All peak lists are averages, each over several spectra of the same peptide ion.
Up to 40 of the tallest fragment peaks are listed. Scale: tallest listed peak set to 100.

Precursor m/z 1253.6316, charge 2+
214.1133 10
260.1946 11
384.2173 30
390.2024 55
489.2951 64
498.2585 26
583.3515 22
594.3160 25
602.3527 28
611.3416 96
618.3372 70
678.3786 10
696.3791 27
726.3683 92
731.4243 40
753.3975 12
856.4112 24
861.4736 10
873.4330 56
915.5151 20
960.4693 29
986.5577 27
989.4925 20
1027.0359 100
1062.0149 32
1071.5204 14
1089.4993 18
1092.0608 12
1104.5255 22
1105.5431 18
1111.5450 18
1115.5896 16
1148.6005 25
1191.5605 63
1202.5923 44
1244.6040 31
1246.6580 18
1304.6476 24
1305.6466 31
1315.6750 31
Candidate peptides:
  VNAVNLDFSEILSDEELETQLK (0.99)
Modifications: none | Formula: C109H176N26O41 | Monoisotopic mass: 2505.2486 Da | Order taken from the database: V1-N2, T19-Q20, L21-K22
Marked peaks: b2 = 214.1133, y2 = 260.1946, b4 = 384.2173, y4 = 489.2951, b5 = 498.2585, a6 = 583.3515, b6-NH3 = 594.3160, b6 = 611.3416, y5 = 618.3372, b7 = 726.3683, y6 = 731.4243, b8-NH3 = 856.4112, b8 = 873.4330, b9 = 960.4693, y8 = 989.4925, y18++ = 1062.0149, b10 = 1089.4993, y9 = 1104.5255, y9 13C = 1105.5431, y19++ = 1111.5450, y10 = 1191.5605, b11 = 1202.5923, precursor-H2O++ = 1244.6040, y11 = 1304.6476, y11 13C = 1305.6466, b12 = 1315.6750

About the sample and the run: Species sampled: Zea mays. The spectra were recorded with CID fragmentation.